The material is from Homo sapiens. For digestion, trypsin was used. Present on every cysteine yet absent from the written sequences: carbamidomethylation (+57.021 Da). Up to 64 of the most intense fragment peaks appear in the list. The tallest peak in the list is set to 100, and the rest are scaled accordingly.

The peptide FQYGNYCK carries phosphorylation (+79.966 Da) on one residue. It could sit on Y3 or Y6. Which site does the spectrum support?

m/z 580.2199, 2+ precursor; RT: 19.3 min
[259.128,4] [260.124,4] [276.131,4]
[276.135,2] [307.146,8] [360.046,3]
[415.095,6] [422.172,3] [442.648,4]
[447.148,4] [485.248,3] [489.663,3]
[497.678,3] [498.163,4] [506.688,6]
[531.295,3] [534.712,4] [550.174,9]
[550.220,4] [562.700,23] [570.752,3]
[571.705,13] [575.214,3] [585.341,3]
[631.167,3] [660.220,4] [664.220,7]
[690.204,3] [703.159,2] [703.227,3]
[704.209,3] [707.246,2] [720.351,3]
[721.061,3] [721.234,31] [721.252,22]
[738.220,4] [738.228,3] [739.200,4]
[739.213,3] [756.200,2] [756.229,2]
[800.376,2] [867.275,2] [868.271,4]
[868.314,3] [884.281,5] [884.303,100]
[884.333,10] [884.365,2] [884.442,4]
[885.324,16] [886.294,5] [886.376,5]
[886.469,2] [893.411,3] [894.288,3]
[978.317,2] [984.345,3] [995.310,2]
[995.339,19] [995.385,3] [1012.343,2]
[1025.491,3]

Y6 is the site: FQYGNY[+79.9663]CK. Supporting ion data: y3 at 550.174, y4 at 664.220 and y5 at 721.234. Fit: Y6, not Y3.

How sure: confident, 99%
Matched peaks:
- y6, 884.303
- y5, 721.234
- y7-NH3, 995.339
- precursor-NH3(2+), 571.705
- y3, 550.174
- y2, 307.146
- y4, 664.220
- y7(2+), 506.688
- y7-NH3(2+), 498.163
- y6(2+), 442.648
- b3-NH3, 422.172
- y5-NH3, 704.209
- y6-NH3, 867.275
- b2, 276.135
- y7, 1012.343
- b7-H2O, 995.310